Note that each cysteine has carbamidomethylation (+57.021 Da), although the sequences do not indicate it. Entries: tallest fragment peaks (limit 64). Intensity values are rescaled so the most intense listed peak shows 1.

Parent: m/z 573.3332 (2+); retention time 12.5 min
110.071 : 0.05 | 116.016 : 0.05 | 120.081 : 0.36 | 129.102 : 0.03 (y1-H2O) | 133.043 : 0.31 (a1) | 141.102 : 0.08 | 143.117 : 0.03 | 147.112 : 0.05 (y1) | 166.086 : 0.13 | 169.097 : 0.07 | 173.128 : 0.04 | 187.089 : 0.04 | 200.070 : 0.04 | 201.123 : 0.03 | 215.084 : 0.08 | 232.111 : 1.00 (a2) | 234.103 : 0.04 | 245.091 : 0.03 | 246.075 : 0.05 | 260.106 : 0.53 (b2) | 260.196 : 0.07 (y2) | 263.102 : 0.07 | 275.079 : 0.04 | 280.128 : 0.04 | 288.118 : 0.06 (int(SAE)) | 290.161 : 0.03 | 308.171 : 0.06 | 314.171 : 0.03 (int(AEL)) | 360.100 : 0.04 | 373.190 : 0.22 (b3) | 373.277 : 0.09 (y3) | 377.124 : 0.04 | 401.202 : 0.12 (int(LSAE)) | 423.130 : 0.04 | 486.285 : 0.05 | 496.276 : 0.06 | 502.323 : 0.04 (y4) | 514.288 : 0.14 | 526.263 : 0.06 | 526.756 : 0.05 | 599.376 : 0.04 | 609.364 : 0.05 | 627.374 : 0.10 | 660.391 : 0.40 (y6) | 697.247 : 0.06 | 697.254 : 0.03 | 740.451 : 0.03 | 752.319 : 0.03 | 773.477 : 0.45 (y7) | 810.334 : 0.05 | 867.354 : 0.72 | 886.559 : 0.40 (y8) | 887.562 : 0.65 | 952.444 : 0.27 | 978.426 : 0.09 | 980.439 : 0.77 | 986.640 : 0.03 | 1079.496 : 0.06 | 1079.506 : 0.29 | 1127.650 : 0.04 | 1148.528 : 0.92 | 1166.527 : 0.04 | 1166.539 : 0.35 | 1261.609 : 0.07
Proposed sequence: CVLLSAELLK
Confidence in the match: 0.85
Lower-ranked matches: CVLLSAEILK 0.10
I/L variants: identical fragment masses.
Modified residues: only the fixed ones | Molecular formula: C51H92N12O15S | Cleavages seen: 7 of 9

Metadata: Peptides were generated by digestion with trypsin. Instrument | Orbitrap Fusion Lumos.